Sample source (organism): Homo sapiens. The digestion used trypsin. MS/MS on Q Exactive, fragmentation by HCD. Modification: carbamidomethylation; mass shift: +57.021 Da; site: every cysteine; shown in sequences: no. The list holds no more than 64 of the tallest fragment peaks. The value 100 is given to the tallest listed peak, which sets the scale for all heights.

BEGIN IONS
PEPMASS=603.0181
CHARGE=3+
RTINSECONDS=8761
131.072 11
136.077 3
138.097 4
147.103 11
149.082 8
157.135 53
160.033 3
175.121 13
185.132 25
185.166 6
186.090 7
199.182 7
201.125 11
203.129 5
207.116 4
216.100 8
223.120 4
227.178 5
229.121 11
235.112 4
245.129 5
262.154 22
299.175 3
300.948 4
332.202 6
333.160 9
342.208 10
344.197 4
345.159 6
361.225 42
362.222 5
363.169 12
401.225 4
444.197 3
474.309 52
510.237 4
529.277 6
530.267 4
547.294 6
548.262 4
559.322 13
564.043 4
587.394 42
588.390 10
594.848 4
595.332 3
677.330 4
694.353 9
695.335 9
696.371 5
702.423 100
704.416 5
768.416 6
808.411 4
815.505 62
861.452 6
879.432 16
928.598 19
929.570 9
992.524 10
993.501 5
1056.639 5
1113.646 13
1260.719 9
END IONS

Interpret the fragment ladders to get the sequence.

Since the precursor at m/z 603.0181 has charge 3+, its neutral mass is 1806.032 Da.

y ladder as read from the C-terminus, with water plus a proton (19.018) as the base:
y1 175.121: +156.103 = R
y2 262.154: +87.033 = S
y3 361.225: +99.071 = V
y4 474.309: +113.084 = L/I
y5 587.394: +113.085 = L/I
y6 702.423: +115.029 = D
y7 815.505: +113.082 = L/I
y8 928.598: +113.093 = L/I
y9 1056.639: +128.041 = Q
y11 1260.719: +204.080 = a gap consistent with F + G
What is left from the last y ion to MH+: 546.32 = an open gap

b series, reading in from the N-terminus, initial value a proton (1.007):
b2 185.132: +184.125 = a gap consistent with A + L/I
b3 332.202: +147.070 = F
b5 547.294: +215.092 = a gap consistent with N + T, or Q + S
b6 694.353: +147.059 = F
b8 879.432: +185.079 = a gap consistent with A + N, or G + Q
b9 992.524: +113.092 = L/I

From b 694.353, y 1056.639 and the neutral mass: 57.06 = G

Combined: {184.125}F{215.092}FGQLLDLLVSR. These steps give only the mass of each gap. Read L as L or I.

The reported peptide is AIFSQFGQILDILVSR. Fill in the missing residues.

The gap of 184.125 is AI, calculated 184.121.
The gap of 215.092 is SQ, calculated 215.091.
Its calculated mass is 1806.004 Da, and the precursor gives 1806.032.

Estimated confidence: 0.99
Peak annotations: 157.135 a2 | 175.121 y1 | 185.132 b2 | 186.090 internal-GQ | 199.182 internal-IL-CO | 201.125 internal-LD-CO | 207.116 internal-FS-CO | 216.100 internal-SQ | 227.178 internal-IL | 229.121 internal-LD | 235.112 internal-FS | 245.129 y2-NH3 | 262.154 y2 | 299.175 internal-GQI | 332.202 b3 | 333.160 internal-QFG | 342.208 internal-ILD | 344.197 y3-NH3 | 345.159 internal-FSQ-H2O | 361.225 y3 | 363.169 internal-FSQ | 401.225 b4-H2O | 474.309 y4 | 510.237 internal-FSQF | 529.277 b5-H2O | 530.267 b5-NH3 | 547.294 b5 | 587.394 y5 | 677.330 b6-NH3 | 694.353 b6 | 702.423 y6 | 815.505 y7 | 861.452 b8-H2O | 879.432 b8 | 928.598 y8 | 992.524 b9 | 1056.639 y9 | 1260.719 y11